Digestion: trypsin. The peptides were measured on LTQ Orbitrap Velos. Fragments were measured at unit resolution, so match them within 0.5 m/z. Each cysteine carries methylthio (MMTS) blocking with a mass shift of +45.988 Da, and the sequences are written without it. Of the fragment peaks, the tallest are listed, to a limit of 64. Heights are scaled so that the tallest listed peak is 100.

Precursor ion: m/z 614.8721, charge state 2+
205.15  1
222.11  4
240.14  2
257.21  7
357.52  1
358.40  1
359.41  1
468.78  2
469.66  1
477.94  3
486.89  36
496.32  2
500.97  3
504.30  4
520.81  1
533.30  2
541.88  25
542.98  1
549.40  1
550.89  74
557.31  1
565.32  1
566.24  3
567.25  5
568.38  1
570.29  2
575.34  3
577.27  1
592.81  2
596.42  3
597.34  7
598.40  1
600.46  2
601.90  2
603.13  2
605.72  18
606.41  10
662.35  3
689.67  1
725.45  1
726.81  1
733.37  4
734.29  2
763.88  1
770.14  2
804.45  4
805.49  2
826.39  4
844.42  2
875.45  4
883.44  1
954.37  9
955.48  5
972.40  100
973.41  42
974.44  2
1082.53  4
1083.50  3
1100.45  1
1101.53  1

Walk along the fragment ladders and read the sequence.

The precursor m/z of 614.8721 at charge 2+ translates to a neutral mass of 1227.730 Da.

With water plus a proton (19.018) as the starting point, the y ladder from the C-terminus reads:
y? 504.30: +485.28 = residues left unassigned
y? 575.34: +71.04 = A
y? 662.35: +87.01 = S
y? 733.37: +71.02 = A
y? 804.45: +71.08 = A
y? 875.45: +71.00 = A
y? 972.40: +96.95 = P
Intact peptide (MH+) less the final y ion: 256.34 = a mass that would fit K/Q + K/Q

Reading the b ions from the N-terminus, with a proton (1.007) as the start:
b? 496.32: +495.31 = residues left unassigned
b? 567.25: +70.93 = A
b? 954.37: +387.12 = residues left unassigned
Final b -> MH+ less water: 256.36 = a mass that would fit K/Q + K/Q

Between the cleavages of b 954.37 and y 504.30, by the precursor mass: 228.93 = a gap that fits D + N, or K/Q + T (order open)

Result: {256.34}PAAASA{228.93}{256.36}, incomplete where a mass is shown.

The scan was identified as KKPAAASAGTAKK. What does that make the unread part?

The gap of 256.34 is KK, calculated 256.190.
The gap of 228.93 is GTA, calculated 229.106.
The gap of 256.36 is KK, calculated 256.190.
Calculated mass 1227.730 Da; observed 1227.730 Da.

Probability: 0.99
Fragment matches: 504.30 y5; 575.34 y6; 662.35 y7; 733.37 y8; 804.45 y9; 875.45 y10; 972.40 y11; 486.89 y11++; 550.89 y12++; 496.32 b5; 567.25 b6; 954.37 b11; 541.88 b12++ or y12-H2O++; 605.72 precursor-H2O++; 568.38 b6 isotope; 734.29 y8 isotope; 805.49 y9 isotope; 973.41 y11 isotope